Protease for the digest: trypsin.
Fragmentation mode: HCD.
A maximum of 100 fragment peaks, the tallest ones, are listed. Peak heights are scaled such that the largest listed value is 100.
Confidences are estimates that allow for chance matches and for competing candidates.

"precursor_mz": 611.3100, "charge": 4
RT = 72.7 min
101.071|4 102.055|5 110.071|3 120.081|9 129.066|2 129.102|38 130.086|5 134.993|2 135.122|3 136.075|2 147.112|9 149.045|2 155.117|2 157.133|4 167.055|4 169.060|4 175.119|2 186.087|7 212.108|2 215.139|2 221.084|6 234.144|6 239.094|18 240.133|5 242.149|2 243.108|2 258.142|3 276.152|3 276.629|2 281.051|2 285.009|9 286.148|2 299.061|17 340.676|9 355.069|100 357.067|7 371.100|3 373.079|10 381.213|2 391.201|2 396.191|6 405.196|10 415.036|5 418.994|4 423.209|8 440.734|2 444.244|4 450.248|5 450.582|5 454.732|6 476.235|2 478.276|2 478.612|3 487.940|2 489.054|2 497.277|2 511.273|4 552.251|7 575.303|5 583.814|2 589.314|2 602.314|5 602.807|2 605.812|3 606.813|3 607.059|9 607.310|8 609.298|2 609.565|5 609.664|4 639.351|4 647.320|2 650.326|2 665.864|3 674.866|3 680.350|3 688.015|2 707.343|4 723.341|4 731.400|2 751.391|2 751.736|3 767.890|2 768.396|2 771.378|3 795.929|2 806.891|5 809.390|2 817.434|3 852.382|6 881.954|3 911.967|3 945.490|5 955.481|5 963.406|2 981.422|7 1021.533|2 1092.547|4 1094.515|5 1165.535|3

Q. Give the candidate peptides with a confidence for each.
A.
#1 REHEKEVLQKAIEENNNFSK	good, 90%

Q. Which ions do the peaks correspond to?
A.
- y1-H2O, 129.102
- b6(2+), 405.196
- y1, 147.112
- p-NH3(4+), 607.059
- imm(F), 120.081
- b5(2+), 340.676
- b3, 423.209
- p-NH3(4+) isotope, 607.310
- b4, 552.251
- y8, 981.422
- b7(2+), 454.732
- b6-H2O(2+), 396.191
- y2, 234.144
- y7, 852.382
- b9(2+), 575.303
- y1-NH3, 130.086
- b11(3+) isotope, 450.582
- b11(3+), 450.248
- imm(E), 102.055
- y9, 1094.515
- y6, 723.341
- b10(2+), 639.351
- imm(Q), 101.071
- b8(2+), 511.273
- imm(H), 110.071
- b5, 680.350
- p-H2O(4+), 606.813
- b11(2+), 674.866
- y10, 1165.535
- b11-H2O(2+), 665.864
- y15(2+), 881.954
- y14(2+), 817.434
- y3, 381.213
- y13(2+) isotope, 768.396
- y5, 609.298
- b6, 809.390
- y13(2+), 767.890
- b12(2+), 731.400
- b12(3+), 487.940
- b2, 286.148
- y8-H2O, 963.406
- b3(2+), 212.108
- b13(2+), 795.929
- b17(3+), 688.015
- b4(2+), 276.629
- y11(2+), 647.320
- b8, 1021.533

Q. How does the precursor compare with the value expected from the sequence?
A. Calculated m/z 611.3148 implies an error of -7.8 ppm.